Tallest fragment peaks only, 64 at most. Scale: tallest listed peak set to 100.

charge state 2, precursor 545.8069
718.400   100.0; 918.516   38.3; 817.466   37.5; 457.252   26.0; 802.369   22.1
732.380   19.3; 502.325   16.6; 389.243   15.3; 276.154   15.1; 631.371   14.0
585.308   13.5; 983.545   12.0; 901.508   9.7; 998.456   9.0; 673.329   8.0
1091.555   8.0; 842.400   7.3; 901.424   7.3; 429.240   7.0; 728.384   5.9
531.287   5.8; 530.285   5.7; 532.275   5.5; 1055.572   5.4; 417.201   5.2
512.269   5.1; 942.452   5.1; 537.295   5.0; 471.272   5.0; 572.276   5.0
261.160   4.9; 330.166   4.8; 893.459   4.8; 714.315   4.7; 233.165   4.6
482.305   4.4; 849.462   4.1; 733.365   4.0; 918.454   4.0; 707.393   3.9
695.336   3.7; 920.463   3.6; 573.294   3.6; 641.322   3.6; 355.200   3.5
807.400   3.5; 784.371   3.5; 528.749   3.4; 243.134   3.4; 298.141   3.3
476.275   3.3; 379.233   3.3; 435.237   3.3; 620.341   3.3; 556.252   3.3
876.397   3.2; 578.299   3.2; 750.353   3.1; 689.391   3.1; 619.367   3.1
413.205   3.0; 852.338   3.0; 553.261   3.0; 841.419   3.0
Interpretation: ATTVSEIIEK - confident, 99%
Modifications: none
Molecular formula: C47H83N11O18
Precursor mass error: +6.9 ppm
Bonds covered: 7 of 9
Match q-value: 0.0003
Species: Homo sapiens
Order taken from the database: A1-T2, E9-K10
What each peak is: 276.154 -> y2, 389.243 -> y3, 502.325 -> y4, 631.371 -> y5, 718.400 -> y6, 817.466 -> y7, 918.516 -> y8, 355.200 -> b4-H2O, 537.295 -> parent-NH3^2+, 243.134 -> int(EI), 330.166 -> int(SEI), 417.201 -> int(TVSE)

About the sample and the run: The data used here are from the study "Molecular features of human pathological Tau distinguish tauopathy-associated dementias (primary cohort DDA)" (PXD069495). Origin (species): Homo sapiens. Recorded for this sample: material: cerebral cortex; clinical group: Alzheimer disease; extract: sarkosyl-insoluble fraction. Proteins were proteolysed with trypsin. Run on timsTOF Pro.